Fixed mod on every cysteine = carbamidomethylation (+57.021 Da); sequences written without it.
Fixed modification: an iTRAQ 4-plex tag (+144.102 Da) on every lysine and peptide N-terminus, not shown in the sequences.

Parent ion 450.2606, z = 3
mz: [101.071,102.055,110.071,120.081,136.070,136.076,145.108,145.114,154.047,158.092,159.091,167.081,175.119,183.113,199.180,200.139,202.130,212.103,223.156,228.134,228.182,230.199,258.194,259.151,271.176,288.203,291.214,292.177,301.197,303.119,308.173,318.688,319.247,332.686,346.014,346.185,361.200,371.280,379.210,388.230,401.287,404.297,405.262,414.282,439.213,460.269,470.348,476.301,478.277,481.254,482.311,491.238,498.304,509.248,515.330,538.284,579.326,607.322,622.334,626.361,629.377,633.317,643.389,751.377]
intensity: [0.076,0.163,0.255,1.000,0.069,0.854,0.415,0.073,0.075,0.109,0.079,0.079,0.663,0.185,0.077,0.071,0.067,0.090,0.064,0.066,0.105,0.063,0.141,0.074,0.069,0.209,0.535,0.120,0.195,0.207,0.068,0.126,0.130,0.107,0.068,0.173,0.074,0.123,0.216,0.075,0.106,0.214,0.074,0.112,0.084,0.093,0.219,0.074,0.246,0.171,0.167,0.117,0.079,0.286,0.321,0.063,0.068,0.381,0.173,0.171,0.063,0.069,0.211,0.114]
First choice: FSVEVQNLLR
ID confidence: 0.99
Could also be: none
Modifications: only the fixed ones
Precursor error: -2.4 ppm
Matched intensity: 43%
Bonds covered: 9 of 9
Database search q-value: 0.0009
Taxon: Mus musculus
What each peak is: immonium F (120.081), y1 (175.119), whole tag (145.108), b4 (607.322), y4 (515.330), b3 (478.277), b2 (379.210), y5 (643.389), y2 (288.203), y5-NH3 (626.361), immonium E (102.055), b1 (292.177), y1-NH3 (158.092), y3 (401.287), b3-H2O (460.269), y4-NH3 (498.304), immonium Q (101.071), b2-H2O (361.200), y2-NH3 (271.176), a4 (579.326)

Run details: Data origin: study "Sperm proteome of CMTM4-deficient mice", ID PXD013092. The origin of the sample is Mus musculus. Sample conditions: material: sperm; itraq mix: Cmtm4 knockout and wild type. The protein sample was treated with trypsin for digestion. The instrument was Q Exactive.